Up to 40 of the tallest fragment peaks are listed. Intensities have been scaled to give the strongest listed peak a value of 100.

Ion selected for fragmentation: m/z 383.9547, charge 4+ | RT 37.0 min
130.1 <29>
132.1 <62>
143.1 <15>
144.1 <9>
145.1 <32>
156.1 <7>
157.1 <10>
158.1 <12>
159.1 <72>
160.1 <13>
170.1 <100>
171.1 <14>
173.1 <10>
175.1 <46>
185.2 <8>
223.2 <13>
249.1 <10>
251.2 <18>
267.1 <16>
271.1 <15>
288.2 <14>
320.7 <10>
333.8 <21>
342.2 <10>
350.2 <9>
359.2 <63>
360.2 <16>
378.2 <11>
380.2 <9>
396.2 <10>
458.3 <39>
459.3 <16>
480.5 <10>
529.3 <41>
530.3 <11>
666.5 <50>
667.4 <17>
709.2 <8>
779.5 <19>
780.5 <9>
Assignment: WTAEEHLHAVALR (confidence 99%)
Formula: C69H105N21O19; Monoisotopic mass: 1531.7896 Da; Precursor mass error: +0.1 ppm; Intensity explained: 50%; Organism: Mycolicibacterium smegmatis; Order taken from the database: W1-H6, V10-A11
Fragment annotation:
| m/z | ion |
|---|---|
| 159.1 | W immonium |
| 359.2 | y3+ or b3+ |
| 666.5 | y6+ |
| 175.1 | y1+ |
| 529.3 | y5+ |
| 458.3 | y4+ |
| 333.8 | y6++ |
| 779.5 | y7+ |
| 667.4 | y6+ isotope |
| 459.3 | y4+ isotope |
| 271.1 | y2-NH3+ or b2-NH3+ |
| 288.2 | y2+ |
| 158.1 | y1-NH3+ |
| 530.3 | y5+ isotope |
| 342.2 | y3-NH3+ or b3-NH3+ |
| 780.5 | y7+ isotope |

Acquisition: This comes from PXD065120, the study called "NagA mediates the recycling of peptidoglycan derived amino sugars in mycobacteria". The material is from Mycolicibacterium smegmatis. Sample conditions: material: whole cells; medium: Middlebrook 7H9; time: mid-exponential phase (OD600 0.8); genotype: nagA deletion mutant. Proteolytic enzyme: trypsin. Acquired on Orbitrap Fusion. Expect fragment mass errors of up to 0.5 m/z.